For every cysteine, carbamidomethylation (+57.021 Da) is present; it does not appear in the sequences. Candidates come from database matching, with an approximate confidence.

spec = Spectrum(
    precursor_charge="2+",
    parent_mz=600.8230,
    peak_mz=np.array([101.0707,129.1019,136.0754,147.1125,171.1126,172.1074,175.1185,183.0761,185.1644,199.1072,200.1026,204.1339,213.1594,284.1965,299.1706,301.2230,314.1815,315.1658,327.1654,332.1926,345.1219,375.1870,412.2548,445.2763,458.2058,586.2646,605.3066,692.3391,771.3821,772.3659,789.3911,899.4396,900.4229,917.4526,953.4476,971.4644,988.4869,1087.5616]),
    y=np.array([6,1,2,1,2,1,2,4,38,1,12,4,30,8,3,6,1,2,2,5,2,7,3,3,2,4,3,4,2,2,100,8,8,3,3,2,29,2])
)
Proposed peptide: LVAQPSCIQGK (prob. 0.99)
Modifications: only the fixed ones
Elemental formula: C51H89N15O16S
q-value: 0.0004
Order not fixed by the main ion series: none
Explained peaks: y7 = 789.39, a2 = 185.16, b2 = 213.16, y9 = 988.49, internal-AQ = 200.10, y8-NH3 = 900.42, y8-H2O = 899.44, b3 = 284.20, Imm-Q = 101.07, y3 = 332.19, internal-PSCIQ = 586.26, y6 = 692.34, y2 = 204.13, b4 = 412.25, y8 = 917.45, internal-VAQ = 299.17, y5 = 605.31, y4 = 445.28, y9-NH3 = 971.46, y7-H2O = 771.38, internal-PSC = 345.12, y3-NH3 = 315.17, internal-PSCI = 458.21, y7-NH3 = 772.37, internal-VA = 171.11, y10 = 1087.56, y1-H2O = 129.10, y3-H2O = 314.18, y1 = 147.11, internal-AQ-CO = 172.11

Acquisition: The sample was obtained from Nicotiana benthamiana. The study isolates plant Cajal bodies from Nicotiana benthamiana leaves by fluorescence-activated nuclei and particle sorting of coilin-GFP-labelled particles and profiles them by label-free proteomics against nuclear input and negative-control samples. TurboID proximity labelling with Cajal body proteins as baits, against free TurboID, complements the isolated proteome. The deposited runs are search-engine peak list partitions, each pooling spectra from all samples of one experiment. The sample: material: leaf nuclear fractions and isolated Cajal bodies; extract: fluorescence-activated sorted nuclei and particles, crosslink reversed; method: label-free, Orbitrap Exploris 480, top20 HCD; pooled peak list. Digested with trypsin. Fragment m/z values are singly charged equivalents where a charge could be assigned, and as recorded otherwise.